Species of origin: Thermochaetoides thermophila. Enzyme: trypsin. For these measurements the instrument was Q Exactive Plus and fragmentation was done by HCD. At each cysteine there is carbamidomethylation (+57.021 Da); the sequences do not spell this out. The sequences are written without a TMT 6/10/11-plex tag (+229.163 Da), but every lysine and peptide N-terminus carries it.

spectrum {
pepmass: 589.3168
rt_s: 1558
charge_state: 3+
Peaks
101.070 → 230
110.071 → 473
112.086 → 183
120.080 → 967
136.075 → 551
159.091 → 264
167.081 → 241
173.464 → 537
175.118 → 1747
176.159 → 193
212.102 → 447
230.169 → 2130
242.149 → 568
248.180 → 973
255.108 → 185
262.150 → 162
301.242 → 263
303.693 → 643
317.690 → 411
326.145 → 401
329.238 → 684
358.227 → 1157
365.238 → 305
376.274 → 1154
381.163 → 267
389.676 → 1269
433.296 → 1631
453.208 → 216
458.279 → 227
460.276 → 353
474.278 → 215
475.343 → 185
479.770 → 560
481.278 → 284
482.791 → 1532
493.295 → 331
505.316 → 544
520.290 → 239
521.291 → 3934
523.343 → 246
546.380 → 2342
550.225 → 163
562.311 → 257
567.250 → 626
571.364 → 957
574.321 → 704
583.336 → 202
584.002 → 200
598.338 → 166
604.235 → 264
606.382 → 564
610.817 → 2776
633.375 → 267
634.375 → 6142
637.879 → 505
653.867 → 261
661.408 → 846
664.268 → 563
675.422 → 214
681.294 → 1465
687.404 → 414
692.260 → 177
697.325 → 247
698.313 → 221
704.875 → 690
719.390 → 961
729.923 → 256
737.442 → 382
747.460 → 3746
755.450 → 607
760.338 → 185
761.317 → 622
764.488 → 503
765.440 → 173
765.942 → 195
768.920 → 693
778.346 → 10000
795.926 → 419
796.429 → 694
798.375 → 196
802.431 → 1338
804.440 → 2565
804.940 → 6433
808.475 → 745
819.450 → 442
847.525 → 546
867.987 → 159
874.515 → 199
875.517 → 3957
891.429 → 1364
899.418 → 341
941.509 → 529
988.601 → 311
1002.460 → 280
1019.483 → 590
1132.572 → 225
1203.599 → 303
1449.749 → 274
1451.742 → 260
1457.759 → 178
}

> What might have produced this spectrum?
1. QYILQLPNNYDR [0.99]

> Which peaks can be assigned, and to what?
101.070 [imm. Q] | 112.086 [imm. R-NH3] | 136.075 [imm. Y] | 175.118 [y1] | 212.102 [internal PN] | 230.169 [whole tag] | 242.149 [internal LQ] | 326.145 [internal PNN] | 358.227 [b1] | 381.163 [y6-NH3 2+] | 389.676 [y6 2+] | 453.208 [y3] | 493.295 [a2] | 521.291 [b2] | 550.225 [y4-NH3] | 567.250 [y4] | 604.235 [internal PNNYD] | 606.382 [a3] | 634.375 [b3] | 664.268 [y5-NH3] | 681.294 [y5] | 747.460 [b4] | 760.338 [y6-H2O] | 761.317 [y6-NH3] | 778.346 [y6] | 847.525 [a5] | 875.517 [b5] | 891.429 [y7] | 988.601 [b6] | 1002.460 [y8-NH3] | 1019.483 [y8] | 1132.572 [y9]
Likely also present: VMNLDRFDLGK [z=3] - 376.274 [y1] | 433.296 [y2] | 460.276 [b2] | 546.380 [y3] | 574.321 [b3] | 661.408 [y4] | 687.404 [b4] | 802.431 [b5] | 808.475 [y5]